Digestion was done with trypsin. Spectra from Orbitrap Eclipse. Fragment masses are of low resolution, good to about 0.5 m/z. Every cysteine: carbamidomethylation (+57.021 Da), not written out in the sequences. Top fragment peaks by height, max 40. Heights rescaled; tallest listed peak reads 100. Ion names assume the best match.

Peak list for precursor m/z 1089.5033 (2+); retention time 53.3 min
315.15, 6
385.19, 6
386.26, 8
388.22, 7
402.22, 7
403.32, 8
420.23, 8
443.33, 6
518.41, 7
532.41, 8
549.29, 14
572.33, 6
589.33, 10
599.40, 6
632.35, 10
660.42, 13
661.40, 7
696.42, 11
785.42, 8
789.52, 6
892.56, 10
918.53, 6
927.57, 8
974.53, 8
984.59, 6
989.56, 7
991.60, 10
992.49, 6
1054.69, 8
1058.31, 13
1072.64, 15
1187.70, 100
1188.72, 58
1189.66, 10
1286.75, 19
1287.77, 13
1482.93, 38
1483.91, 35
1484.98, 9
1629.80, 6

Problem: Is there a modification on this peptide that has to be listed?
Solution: Yes: oxidation on M6.

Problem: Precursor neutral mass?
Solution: 2176.992 Da, which is the difference m/z − 1.00728 multiplied by 2.

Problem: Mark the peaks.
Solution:
y5: 518.41
y6 +A: 589.33
y7 +A: 660.42
y8 +E: 789.52
y9 +E: 918.53
y10 +A: 989.56
y12 +PT: 1187.70
y13 +V: 1286.75
y15 +PV: 1482.93
y16 +M(+15.99): 1629.80
b4: 420.23
b5 +E: 549.29
b6 +M(+15.99): 696.42
b8 +PV: 892.56
b9 +V: 991.60
y4-H2O: 385.19
y4-NH3: 386.26
y6-NH3: 572.33
y11-H2O: 1072.64
b4-H2O: 402.22
b5-NH3: 532.41
b9-NH3: 974.53
y7 13C: 661.40
b9 13C: 992.49
y12 13C: 1188.72
y13 13C: 1287.77
y15 13C: 1483.91

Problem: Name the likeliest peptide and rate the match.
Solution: FSGQEM(+15.99)PVVPTAEEAADQAGK
Chance of being right: 99%

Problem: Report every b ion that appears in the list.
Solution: b4, b5, b6, b8 and b9.

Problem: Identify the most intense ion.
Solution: The identity of the m/z 1187.70 peak is y12: the last 12 residues (PTAEEAADQAGK), charge 1+.